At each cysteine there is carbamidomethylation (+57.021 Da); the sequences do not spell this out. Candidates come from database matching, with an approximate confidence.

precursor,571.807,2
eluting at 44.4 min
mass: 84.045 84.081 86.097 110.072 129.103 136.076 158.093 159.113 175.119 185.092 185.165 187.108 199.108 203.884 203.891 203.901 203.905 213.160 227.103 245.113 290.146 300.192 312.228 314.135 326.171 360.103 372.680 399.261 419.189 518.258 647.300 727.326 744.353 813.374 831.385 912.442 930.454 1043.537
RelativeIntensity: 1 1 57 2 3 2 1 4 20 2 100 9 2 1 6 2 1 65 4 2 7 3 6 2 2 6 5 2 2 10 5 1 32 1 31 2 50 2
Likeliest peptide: VIVSPEVEDR (near certain, 99%)
Calculated monoisotopic mass: 1141.5979 Da; Matched intensity: 94%; Backbone bonds with an ion: 9 of 9; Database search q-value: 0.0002; Residues whose order the peaks leave open: none
Ion assignments:
mz,ion
84.045,imm(E-H2O)
86.097,imm(L/I)
158.093,y1-NH3
159.113,int. VS-CO
175.119,y1
185.092,int. SP
185.165,a2
187.108,int. VS
199.108,int. PE-CO
213.160,b2
227.103,int. PE
290.146,y2
300.192,int. IVS
312.228,b3
314.135,int. SPE
326.171,int. PEV
372.680,y6²⁺
399.261,b4
419.189,y3
518.258,y4
647.300,y5
727.326,y6-NH3
744.353,y6
813.374,y7-H2O
831.385,y7
912.442,y8-H2O
930.454,y8
1043.537,y9

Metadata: Peptides were generated by digestion with trypsin. The peptides were measured on Q Exactive.